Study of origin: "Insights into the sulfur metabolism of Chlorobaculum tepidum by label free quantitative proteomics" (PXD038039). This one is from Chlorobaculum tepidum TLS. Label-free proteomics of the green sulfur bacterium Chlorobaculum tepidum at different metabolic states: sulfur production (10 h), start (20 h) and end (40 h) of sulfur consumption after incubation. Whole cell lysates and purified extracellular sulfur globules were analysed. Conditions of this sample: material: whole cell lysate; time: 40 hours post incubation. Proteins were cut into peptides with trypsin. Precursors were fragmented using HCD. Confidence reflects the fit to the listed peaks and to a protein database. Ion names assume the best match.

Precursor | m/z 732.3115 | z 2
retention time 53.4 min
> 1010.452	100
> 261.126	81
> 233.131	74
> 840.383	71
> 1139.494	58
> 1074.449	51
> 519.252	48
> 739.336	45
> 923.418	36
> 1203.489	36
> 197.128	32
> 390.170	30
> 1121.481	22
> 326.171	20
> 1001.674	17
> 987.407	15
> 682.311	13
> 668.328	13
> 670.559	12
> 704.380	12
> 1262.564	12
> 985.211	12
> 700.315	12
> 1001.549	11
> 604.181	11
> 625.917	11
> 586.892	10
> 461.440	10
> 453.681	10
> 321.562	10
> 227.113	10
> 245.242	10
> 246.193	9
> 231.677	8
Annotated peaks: 519.252 (y5), 682.311 (y6), 739.336 (y7), 840.383 (y8), 1074.449 (y10), 1203.489 (y11), 261.126 (b2), 390.170 (b3), 923.418 (y9-CH4SO), 1010.452 (y10-CH4SO), 1139.494 (y11-CH4SO), 197.128 (b2-CH4SO), 326.171 (b3-CH4SO), 233.131 (a2), 700.315 (prec-CH4SO(2+))
Likeliest peptide: M(+15.99)LESM(+15.99)TGYGSAER
Estimated probability: 0.99
Competing matches: none
Modified residues: oxidation on M1 and oxidation on M5
Molecular formula: C58H94N16O24S2
Monoisotopic mass: 1462.6068 Da
Error: +1.1 ppm
Explained intensity: 76%
Bonds covered: 6 of 12
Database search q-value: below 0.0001
Protein: YicC family protein (CT0246, Q8KFS6)
Location: 1-13
Species: Chlorobaculum tepidum
Stretches of unproven order: M1-L2, S4-M5, G9-R13